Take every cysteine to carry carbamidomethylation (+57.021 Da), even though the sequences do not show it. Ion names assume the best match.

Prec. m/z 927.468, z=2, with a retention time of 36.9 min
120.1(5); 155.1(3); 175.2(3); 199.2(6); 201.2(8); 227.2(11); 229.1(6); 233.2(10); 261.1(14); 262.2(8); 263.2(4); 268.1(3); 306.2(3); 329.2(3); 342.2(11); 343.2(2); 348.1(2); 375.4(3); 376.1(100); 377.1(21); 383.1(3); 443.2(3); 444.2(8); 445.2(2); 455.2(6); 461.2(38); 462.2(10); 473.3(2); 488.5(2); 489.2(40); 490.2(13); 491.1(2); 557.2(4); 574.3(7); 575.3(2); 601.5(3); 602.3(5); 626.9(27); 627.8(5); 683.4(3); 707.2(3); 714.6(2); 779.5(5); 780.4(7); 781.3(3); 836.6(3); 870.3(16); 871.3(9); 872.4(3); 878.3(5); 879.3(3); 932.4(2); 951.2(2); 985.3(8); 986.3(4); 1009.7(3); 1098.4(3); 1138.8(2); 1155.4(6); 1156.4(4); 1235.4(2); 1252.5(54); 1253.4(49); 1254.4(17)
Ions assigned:
y1 175.2
y2 306.2
y5 707.2
y6 870.3
y7 985.3
y8 1098.4
y9 1155.4
y10 1252.5
y10++ 626.9
y11++ 683.4
b2 261.1
b3 376.1
b4 489.2
b5 602.3
y10-NH3 1235.4
a2 233.2
a3 348.1
a4 461.2
a5 574.3
immonium F 120.1
b3 iso1 377.1
b4 iso1 490.2
y6 iso1 871.3
y7 iso1 986.3
y9 iso1 1156.4
y10 iso1 1253.4
Possible peptides:
1. LFDIIPGLDYCQIMR (99%)
PTMs: only the fixed ones | Elemental formula: C84H132N20O23S2 | Monoisotopic mass: 1852.9216 Da | Matched intensity: 72% | Backbone bonds with an ion: 11 of 14 | Source protein: RE70333p (cg1316, Q9VZE4) | Protein's organism: Drosophila melanogaster | Observed mass: 1852.921 Da

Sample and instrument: The study's record names Drosophila melanogaster and Homo sapiens. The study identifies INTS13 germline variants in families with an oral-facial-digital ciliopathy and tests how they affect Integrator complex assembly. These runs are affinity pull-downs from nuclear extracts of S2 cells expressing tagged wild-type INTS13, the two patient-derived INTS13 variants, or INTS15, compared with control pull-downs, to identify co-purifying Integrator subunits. The enzyme used for digestion was trypsin. The measurements were made on Orbitrap Fusion. Fragments were measured at unit resolution, so match them within 0.5 m/z.